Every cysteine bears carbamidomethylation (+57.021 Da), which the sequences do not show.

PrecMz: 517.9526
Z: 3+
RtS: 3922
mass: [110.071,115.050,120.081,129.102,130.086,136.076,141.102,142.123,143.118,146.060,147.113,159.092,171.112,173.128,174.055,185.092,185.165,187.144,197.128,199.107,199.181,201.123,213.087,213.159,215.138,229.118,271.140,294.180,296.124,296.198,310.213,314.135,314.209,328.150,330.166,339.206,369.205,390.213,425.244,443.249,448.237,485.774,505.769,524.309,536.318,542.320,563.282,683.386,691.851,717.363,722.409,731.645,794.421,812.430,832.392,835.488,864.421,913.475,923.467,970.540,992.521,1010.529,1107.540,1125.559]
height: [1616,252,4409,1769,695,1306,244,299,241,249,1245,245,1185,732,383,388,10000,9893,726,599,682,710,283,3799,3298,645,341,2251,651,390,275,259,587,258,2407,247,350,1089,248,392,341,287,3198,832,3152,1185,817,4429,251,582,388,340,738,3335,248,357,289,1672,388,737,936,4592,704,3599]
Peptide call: VLTIDPTEFK[GG]FK
Probability correct: 0.99
Calculated mass: 1550.8344 Da; Error: +1.0 ppm; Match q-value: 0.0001; Protein match: Coatomer subunit alpha (Copa, Q8CIE6); Observed mass: 1550.836 Da; Order taken from the database: V1-L2
Assignments: immonium F = 120.08; y1-H2O = 129.10; y1-NH3 = 130.09; y1 = 147.11; int(PT-CO) = 171.11; int(DP-CO) = 185.09; a2 = 185.17; int(LT-CO) = 187.14; int(LT-H2O) = 197.13; int(PT) = 199.11; int(ID-CO) = 201.12; int(DP) = 213.09; b2 = 213.16; int(LT) = 215.14; int(ID) = 229.12; y2 = 294.18; int(DPT-H2O) = 296.12; b3-H2O = 296.20; int(DPT) = 314.14; b3 = 314.21; int(PTE) = 328.15; int(TID) = 330.17; int(FK[GG]) = 390.21; int(LTID) = 443.25; y6-H2O^2 = 448.24; y7^2 = 505.77; b5-H2O = 524.31; y3 = 536.32; b5 = 542.32; y8^2 = 563.28; y4 = 683.39; b7-H2O = 722.41; y5-H2O = 794.42; y5 = 812.43; int(PTEFK[GG]F) = 864.42; y6 = 913.48; y7-H2O = 992.52; y7 = 1010.53; y8-H2O = 1107.54; y8 = 1125.56

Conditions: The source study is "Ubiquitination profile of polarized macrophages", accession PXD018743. The sample material stems from Mus musculus. Experimental condition: material: macrophages; treatment: vehicle (PBS); extract: K-ε-GG ubiquitin remnant peptide enrichment. The protein sample was treated with trypsin for digestion. The measurements used Q Exactive as the mass spectrometer and HCD for fragmentation.